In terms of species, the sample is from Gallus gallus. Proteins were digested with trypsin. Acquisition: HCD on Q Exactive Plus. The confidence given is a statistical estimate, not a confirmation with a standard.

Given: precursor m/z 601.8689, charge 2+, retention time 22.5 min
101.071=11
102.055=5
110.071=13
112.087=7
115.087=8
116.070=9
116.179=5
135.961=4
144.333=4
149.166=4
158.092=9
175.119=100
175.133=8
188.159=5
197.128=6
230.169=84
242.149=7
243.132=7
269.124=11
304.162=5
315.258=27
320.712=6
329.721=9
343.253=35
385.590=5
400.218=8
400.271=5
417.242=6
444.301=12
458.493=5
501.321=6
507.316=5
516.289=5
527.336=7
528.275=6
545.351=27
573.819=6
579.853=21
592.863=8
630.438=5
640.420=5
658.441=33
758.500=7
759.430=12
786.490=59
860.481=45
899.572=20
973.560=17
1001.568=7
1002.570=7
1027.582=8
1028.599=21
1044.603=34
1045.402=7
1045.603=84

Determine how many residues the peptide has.
8 residues long.

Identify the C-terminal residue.
Arginine [R].

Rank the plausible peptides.
[+229.1629]-ITTLQLER
Estimated confidence: 99%
Could also be: -

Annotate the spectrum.
ion	m/z
imm. Q	101.07
imm. E	102.06
imm. R-NH3	112.09
y1-NH3	158.09
y1	175.12
tag ion	230.17
int. LQ	242.15
int. LE	243.13
y2	304.16
a1	315.26
b1	343.25
y3-NH3	400.22
y3	417.24
b2	444.30
b3-H2O	527.34
y4-NH3	528.28
b3	545.35
precursor-H2O++	592.86
a4	630.44
b4-H2O	640.42
b4	658.44
a5	758.50
y6	759.43
b5	786.49
y7	860.48
b6	899.57
b7	1028.60

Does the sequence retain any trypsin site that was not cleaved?
Missed cleavages: none.